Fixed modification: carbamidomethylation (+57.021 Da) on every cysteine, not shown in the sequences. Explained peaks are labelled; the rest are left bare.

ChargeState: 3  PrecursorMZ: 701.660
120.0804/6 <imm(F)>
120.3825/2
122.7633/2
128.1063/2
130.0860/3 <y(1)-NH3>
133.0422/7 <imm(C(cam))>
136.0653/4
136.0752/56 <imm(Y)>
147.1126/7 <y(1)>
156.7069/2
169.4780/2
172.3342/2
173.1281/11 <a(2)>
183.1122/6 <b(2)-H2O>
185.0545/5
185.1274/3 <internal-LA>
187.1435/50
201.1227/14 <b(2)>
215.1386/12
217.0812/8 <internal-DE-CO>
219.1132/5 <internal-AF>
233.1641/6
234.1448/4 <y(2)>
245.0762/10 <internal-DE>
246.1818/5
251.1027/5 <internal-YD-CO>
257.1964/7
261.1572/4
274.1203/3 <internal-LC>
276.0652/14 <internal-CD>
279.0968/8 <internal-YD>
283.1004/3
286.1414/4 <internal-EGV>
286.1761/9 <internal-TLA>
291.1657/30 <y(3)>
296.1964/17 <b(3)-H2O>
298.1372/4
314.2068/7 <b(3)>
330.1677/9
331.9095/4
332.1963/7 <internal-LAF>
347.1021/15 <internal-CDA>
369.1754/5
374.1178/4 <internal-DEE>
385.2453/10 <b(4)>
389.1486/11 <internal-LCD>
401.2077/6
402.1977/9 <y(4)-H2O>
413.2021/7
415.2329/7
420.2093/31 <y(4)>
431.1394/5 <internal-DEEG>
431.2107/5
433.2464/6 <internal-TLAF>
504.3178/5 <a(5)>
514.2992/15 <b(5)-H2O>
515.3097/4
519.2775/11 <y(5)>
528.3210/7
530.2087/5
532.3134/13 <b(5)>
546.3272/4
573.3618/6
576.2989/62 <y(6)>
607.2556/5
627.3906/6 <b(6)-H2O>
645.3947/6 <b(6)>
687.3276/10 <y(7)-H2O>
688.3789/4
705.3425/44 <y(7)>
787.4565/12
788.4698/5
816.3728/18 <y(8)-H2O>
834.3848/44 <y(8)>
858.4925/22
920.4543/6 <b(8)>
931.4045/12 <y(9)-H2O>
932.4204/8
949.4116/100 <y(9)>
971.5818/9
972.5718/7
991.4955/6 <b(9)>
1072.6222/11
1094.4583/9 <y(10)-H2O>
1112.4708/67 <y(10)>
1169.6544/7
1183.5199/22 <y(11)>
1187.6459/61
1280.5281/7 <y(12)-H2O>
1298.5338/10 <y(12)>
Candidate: VTLAFLCDAYDEEGVEGSK
Chance of being right: 0.99
Monoisotopic mass: 2101.9514 Da
Matched intensity: 71%
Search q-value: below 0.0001
From protein: Glycine--tRNA ligase (glyQS, P67034)
Species: Staphylococcus aureus
Observed mass: 2101.958 Da
Likely co-fragmented peptide: TIDTLAVDVLDVK, 2+, precursor 701.40. Ions: 215.1386 (b(2)), 246.1818 (y(2)), 330.1677 (b(3)), 431.2107 (b(4)), 573.3618 (y(5)), 787.4565 (y(7)), 858.4925 (y(8)), 971.5818 (y(9)), 1072.6222 (y(10)), 1187.6459 (y(11))

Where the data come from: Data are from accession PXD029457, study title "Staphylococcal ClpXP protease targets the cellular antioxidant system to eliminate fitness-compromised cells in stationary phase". Sample source (organism): Staphylococcus aureus. Enzyme used for proteolysis: trypsin. Analysis was carried out on Orbitrap Fusion Lumos.